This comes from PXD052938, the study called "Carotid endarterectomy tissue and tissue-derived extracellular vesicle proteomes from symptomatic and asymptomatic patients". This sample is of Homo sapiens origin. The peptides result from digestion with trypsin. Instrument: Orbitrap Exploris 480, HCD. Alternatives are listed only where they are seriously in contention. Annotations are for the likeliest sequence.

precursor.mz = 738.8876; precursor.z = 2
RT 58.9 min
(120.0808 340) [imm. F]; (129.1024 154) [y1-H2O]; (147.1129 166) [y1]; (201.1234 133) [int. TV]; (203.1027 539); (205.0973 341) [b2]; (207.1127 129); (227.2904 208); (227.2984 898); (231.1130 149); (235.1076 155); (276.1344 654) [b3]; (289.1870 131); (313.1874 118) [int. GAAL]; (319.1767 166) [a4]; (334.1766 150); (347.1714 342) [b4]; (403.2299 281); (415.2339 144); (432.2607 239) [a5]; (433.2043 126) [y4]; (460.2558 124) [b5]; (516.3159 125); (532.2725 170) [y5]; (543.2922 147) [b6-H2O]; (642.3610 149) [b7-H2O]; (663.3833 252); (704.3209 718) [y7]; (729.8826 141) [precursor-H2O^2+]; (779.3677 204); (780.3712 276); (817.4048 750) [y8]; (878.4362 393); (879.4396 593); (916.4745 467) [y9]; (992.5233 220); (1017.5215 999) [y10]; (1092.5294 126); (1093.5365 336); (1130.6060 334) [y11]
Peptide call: FGAALTVLGDVNGDK
Certainty: 99%
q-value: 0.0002; Measured neutral mass: 1475.761 Da; Order taken from the database: F1-G2, G9-D10, N12-D14